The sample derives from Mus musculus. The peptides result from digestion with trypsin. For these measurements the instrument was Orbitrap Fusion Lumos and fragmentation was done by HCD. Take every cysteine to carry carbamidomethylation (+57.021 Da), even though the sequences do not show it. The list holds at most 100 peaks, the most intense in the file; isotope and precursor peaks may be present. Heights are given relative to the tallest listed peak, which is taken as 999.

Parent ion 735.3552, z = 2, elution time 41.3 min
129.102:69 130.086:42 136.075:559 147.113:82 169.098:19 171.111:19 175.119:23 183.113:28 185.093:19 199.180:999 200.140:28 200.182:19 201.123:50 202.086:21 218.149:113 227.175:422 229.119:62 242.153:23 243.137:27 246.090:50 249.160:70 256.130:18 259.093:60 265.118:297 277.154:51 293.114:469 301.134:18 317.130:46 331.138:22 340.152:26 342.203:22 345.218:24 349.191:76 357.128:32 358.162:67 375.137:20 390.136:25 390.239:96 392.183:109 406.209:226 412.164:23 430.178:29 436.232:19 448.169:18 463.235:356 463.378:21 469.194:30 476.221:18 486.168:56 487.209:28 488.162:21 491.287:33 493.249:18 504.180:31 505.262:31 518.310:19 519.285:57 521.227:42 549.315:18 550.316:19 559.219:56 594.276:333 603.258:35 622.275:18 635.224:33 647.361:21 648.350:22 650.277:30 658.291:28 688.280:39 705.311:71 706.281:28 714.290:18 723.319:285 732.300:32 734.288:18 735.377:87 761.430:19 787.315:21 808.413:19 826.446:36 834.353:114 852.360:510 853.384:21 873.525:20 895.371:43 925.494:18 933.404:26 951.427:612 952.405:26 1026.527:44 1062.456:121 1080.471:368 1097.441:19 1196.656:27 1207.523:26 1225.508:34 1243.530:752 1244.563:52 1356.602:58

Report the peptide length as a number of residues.
Peptide length = 13 residues.

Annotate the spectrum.
| m/z | ion |
|---|---|
| 199.180 | a2 |
| 1243.530 | y11 |
| 951.427 | y9 |
| 136.075 | Y immonium |
| 852.360 | y8 |
| 293.114 | int YE |
| 227.175 | b2 |
| 1080.471 | y10 |
| 463.235 | y5 |
| 594.276 | y6 |
| 265.118 | int YE-CO |
| 723.319 | y7 |
| 406.209 | y4 |
| 1062.456 | y10-H2O |
| 834.353 | y8-H2O |
| 218.149 | y2 |
| 392.183 | int YEV |
| 390.239 | b3 |
| 147.113 | y1 |
| 349.191 | y3 |
| 705.311 | y7-H2O |
| 249.160 | int IY-CO |
| 129.102 | y1-H2O |
| 358.162 | int EVE |
| 229.119 | int EV |
| 259.093 | int EE |
| 1356.602 | y12 |
| 519.285 | b4 |
| 277.154 | int IY |
| 201.123 | y2-NH3 |
| 246.090 | int MGG |
| 317.130 | int GGMA |
| 130.086 | y1-NH3 |
| 521.227 | int YEVE |
| 1225.508 | y11-H2O |
| 491.287 | a4 |
| 505.262 | int IYEV |
| 706.281 | y7-NH3 |
| 200.140 | y2-H2O |
| 933.404 | y9-H2O |
| 340.152 | int EVE-H2O |
| 390.136 | int EEM |
| 200.182 | a2 isotope |
| 476.221 | y9 2+ |
| 622.275 | y11 2+ |

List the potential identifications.
  LIYEVEEMGGMAK (confidence 0.99)

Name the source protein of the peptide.
Methylmalonyl-CoA mutase, mitochondrial (Mmut, P16332), residues 443 to 455.

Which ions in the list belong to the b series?
b2, b3 and b4.

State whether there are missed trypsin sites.
None were missed.